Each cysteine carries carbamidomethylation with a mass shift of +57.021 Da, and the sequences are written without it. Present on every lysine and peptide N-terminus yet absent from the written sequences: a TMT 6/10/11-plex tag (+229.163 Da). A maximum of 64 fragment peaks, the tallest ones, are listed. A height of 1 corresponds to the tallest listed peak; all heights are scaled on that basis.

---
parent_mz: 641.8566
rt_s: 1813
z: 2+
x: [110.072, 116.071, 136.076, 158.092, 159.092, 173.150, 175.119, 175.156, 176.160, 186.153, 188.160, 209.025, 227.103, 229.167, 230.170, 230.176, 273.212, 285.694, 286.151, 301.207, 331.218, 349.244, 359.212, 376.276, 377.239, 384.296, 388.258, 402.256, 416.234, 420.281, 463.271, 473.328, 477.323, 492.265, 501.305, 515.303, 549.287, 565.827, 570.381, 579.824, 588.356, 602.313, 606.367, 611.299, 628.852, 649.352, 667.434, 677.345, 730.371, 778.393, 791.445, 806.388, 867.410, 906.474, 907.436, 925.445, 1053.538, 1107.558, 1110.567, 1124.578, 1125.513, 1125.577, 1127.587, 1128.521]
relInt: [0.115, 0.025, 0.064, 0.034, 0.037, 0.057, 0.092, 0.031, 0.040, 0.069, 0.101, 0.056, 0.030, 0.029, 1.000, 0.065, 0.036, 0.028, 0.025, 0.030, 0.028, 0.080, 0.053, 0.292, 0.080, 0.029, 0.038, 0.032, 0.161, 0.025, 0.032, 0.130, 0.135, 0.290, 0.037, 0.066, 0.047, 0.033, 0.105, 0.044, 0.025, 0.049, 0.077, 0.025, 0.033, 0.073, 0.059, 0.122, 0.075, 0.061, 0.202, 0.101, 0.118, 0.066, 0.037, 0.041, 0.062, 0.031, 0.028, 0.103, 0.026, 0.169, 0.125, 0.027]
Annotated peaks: 376.28 = y1, 477.32 = y2, 606.37 = y3, 791.45 = y5, 906.47 = y6, 377.24 = b1, 492.27 = b2, 549.29 = b3, 677.35 = b4, 806.39 = b5, 907.44 = b6, 588.36 = y3-H2O, 349.24 = a1, 649.35 = a4, 778.39 = a5, 230.17 = tag ion
Peptide candidates:
1. FDGQETK | secure, 99%
Molecular formula: C51[13C]8H93N11[15N]2O18; Calculated monoisotopic mass: 1281.6971 Da; Source protein: 3'-5' exoribonuclease 1 (ERI1, Q8IV48); Stretches of unproven order: none

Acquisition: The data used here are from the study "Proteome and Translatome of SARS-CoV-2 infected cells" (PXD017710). Sampled organism(s): Homo sapiens. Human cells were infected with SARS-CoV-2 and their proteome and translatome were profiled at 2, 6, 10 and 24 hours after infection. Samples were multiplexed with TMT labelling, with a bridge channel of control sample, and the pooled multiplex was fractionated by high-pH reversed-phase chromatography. Conditions of this sample: run type: fraction series; material: cells; fraction: 3. The peptides come from proteins digested with trypsin. Note that the data were acquired on Q Exactive HF with HCD fragmentation.